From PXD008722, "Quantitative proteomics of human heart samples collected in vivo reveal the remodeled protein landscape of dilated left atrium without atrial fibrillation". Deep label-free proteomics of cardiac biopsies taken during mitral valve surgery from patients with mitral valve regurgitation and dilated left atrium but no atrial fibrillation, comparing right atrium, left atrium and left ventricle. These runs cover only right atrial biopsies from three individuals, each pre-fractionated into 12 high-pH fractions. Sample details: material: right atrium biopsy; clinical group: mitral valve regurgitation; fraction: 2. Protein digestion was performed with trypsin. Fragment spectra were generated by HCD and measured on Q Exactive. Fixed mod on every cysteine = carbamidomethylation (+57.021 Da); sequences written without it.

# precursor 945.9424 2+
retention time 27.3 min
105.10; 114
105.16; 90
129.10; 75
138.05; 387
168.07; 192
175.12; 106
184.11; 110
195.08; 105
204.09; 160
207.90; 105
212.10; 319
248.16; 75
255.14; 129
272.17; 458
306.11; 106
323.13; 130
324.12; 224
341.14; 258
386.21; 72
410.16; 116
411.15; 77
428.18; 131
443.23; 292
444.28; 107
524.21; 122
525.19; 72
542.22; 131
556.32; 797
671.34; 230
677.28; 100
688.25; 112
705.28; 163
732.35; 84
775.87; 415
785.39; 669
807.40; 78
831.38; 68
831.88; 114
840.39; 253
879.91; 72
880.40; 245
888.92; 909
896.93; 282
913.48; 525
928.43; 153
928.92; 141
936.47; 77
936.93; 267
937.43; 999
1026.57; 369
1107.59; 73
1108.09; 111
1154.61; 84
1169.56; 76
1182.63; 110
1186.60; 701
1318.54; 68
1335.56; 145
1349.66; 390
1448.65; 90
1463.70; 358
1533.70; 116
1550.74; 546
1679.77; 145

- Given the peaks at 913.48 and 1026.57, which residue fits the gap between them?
  The residue matching the gap of 113.09 is leucine or isoleucine (L/I), residue mass 113.08.

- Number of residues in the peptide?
  It contains 16 residues.

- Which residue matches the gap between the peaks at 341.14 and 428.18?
  A residue mass of 87.03, that of serine (S), matches the observed gap of 87.04.

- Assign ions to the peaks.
  y1 at 175.12, y2 at 272.17, y3 at 386.21, y4 at 443.23, y5 at 556.32, y6 at 671.34, y7 at 785.39, y8 at 913.48, y9 at 1026.57, y10 at 1186.60, y11 at 1349.66, y12 at 1463.70, y12²⁺ at 732.35, y13 at 1550.74, y13²⁺ at 775.87, y14 at 1679.77, y14²⁺ at 840.39, y15²⁺ at 888.92, b2 at 212.10, b3 at 341.14, b4 at 428.18, b5 at 542.22, b6 at 705.28, b11 at 1335.56, b12 at 1448.65, y2-NH3 at 255.14, y10-NH3 at 1169.56, y13-NH3 at 1533.70, y14-H2O²⁺ at 831.38, y14-NH3²⁺ at 831.88, y15-H2O²⁺ at 879.91, y15-NH3²⁺ at 880.40, b2-NH3 at 195.08, b3-H2O at 323.13, b3-NH3 at 324.12, b4-H2O at 410.16, b4-NH3 at 411.15, b5-H2O at 524.21, b5-NH3 at 525.19, b6-NH3 at 688.25, b11-NH3 at 1318.54, a2 at 184.11, a6 at 677.28, prec-H2O²⁺ at 936.93, prec-NH3²⁺ at 937.43

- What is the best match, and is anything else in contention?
  NPESNYCLKNDLGNPR
Match confidence: very high, 99%
Other candidates: none in contention

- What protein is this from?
  All-trans-retinol dehydrogenase [NAD(+)] ADH1B (ADH1B, P00325), residues 106 to 121 (not unique: other genes encoding it, 1).

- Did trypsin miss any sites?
  Cleavage did not occur after K9; the total is 1.

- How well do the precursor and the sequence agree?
  We calculate m/z 945.9418, so the error is +0.7 ppm.